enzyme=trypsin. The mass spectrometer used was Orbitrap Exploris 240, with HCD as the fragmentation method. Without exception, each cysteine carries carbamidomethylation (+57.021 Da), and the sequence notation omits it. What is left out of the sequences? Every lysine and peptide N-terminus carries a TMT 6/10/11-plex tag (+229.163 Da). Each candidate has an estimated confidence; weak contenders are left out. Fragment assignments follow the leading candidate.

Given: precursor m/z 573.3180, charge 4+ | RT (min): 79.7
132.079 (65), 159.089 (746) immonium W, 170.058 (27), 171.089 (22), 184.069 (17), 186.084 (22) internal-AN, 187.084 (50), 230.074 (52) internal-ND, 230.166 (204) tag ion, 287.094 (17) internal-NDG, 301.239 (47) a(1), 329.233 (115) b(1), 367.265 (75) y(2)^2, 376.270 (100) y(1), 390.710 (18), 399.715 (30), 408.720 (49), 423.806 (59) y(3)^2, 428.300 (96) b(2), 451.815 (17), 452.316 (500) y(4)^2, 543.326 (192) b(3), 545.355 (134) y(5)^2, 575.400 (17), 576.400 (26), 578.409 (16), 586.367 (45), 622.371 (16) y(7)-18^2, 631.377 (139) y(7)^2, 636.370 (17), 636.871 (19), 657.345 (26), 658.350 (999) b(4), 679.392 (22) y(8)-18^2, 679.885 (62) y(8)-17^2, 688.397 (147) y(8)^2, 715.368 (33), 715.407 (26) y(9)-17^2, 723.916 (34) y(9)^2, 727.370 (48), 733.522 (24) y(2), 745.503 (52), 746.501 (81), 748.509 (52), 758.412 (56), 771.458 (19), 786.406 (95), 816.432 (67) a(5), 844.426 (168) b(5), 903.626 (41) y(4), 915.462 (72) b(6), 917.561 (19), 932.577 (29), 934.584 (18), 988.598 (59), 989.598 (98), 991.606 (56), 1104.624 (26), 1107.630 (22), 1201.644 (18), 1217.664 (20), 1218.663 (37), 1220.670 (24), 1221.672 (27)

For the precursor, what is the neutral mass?
It is 2289.243 Da, since (m/z − 1.00728) × 4 gives that value.

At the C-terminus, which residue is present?
The residue is lysine (K).

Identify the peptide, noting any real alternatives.
VVDDWANDGWGLKK
Conf.: 0.99

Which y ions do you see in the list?
y1, y2, y3, y4, y5, y7, y8 and y9.

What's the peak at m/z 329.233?
The signal at m/z 329.233 is annotated b(1): the first residue (V), charge 1+.

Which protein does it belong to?
Calnexin (Canx, P35564), residues 447 to 460.

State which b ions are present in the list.
b1, b2, b3, b4, b5 and b6.